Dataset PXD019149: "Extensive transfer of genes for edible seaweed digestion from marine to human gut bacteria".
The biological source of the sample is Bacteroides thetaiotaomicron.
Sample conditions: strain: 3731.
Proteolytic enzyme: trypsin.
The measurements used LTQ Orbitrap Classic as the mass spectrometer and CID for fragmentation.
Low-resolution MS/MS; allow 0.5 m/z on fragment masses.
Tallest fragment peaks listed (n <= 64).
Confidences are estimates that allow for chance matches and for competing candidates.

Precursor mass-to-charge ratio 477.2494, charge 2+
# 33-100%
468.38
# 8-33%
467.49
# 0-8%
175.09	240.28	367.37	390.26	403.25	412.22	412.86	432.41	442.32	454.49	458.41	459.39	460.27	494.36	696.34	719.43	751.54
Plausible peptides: {"EKSDFLSK": "90%"}
PTMs: none | Chemical formula: C42H68N10O15 | Calculated monoisotopic mass: 952.4866 Da | Precursor error: -2.4 ppm | Share of listed intensity explained: 70% | Backbone bonds with an ion: 2 of 7 | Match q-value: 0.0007 | Protein: Bacterodales T6SS protein TssB (ERS852511_03992, A0A174SYS8) | Protein's organism: Bacteroides thetaiotaomicron
Identified fragments:
mz,ion
696.34,y6
412.86,y7++
468.38,parent-H2O++